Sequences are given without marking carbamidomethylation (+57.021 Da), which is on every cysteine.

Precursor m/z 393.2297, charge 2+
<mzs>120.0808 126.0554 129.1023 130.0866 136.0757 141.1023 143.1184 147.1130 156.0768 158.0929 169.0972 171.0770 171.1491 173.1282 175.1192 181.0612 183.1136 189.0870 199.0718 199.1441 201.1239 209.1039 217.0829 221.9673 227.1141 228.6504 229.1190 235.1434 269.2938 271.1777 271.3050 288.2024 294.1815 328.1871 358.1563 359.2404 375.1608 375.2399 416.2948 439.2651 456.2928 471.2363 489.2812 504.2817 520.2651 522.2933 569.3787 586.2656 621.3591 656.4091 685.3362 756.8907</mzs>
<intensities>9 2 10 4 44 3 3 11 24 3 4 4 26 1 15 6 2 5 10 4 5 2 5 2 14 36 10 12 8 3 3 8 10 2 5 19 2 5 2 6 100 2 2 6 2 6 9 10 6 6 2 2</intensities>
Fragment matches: {"int. PA-CO": 141.1023, "y(1)-NH3": 158.0929, "int. PA": 169.0972, "int. SL-CO": 173.1282, "y(1)": 175.1192, "int. SL-H2O": 183.1136, "a(2)": 189.0870, "b(2)-H2O": 199.0718, "int. SL": 201.1239, "b(2)": 217.0829, "y(4)++": 228.6504, "y(2)-NH3": 271.1777, "y(2)": 288.2024, "y(3)": 359.2404, "y(4)-NH3": 439.2651, "y(4)": 456.2928, "y(5)": 569.3787, "y(6)": 656.4091}
Proposed sequence: ESLPALR
Posterior probability: 0.99
Elemental formula: C34H60N10O11
Calculated mass: 784.4443 Da
Precursor mass error: +0.7 ppm
Bond coverage: 6 of 6
Residues the ladder does not order: none

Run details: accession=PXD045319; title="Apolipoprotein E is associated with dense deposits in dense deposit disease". Sample source (organism): Homo sapiens. Sample conditions: material: laser-microdissected glomeruli (FFPE kidney biopsy). Proteins were subjected to digestion with trypsin.